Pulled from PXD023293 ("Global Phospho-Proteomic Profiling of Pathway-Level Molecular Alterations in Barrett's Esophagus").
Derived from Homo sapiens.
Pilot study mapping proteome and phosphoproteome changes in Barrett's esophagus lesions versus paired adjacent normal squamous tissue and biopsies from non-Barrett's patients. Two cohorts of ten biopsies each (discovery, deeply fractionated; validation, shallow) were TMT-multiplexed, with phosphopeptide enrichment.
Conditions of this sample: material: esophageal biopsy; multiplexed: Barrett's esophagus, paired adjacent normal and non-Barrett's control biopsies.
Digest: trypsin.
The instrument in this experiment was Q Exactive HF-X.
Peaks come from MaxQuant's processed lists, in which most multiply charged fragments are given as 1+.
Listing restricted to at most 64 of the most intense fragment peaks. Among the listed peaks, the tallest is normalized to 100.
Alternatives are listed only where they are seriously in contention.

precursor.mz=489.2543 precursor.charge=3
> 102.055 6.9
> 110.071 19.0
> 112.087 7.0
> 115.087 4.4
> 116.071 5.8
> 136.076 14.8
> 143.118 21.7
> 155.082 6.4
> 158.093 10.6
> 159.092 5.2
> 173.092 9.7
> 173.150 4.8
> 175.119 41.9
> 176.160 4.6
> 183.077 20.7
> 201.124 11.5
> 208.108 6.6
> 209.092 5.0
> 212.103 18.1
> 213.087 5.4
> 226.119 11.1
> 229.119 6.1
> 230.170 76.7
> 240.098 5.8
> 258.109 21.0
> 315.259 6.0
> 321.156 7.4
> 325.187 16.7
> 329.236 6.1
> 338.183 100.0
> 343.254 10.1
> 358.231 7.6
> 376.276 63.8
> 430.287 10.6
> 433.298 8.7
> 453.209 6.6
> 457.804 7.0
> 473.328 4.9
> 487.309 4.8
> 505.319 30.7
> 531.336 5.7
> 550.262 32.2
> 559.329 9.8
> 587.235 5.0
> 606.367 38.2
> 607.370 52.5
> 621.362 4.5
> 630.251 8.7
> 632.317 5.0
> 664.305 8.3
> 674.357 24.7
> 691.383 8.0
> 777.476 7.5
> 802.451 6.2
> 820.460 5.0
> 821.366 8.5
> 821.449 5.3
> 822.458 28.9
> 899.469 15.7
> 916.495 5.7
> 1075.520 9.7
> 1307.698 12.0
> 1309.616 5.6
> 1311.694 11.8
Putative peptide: ISEDK(tmt)NPDYR [very strong, 99%]
Chemical formula: C60[13C]4H101N16[15N]O22 | Calculated monoisotopic mass: 1464.7412 Da | Precursor mass error: -0.1 ppm | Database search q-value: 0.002 | From protein: Junction plakoglobin (JUP, P14923) | Protein positions: 652-661 | Protein's organism: Homo sapiens
Peak identities: imm. E 102.06 | imm. R-NH3 112.09 | imm. Y 136.08 | y1-NH3+ 158.09 | y1+ 175.12 | b2+ 201.12 | intact tag 230.17 | y2-NH3+ 321.16 | y2+ 338.18 | y3+ 453.21 | y4+ 550.26 | y5+ 664.31 | b5+ 802.45 | b6-NH3+ 899.47 | b6+ 916.50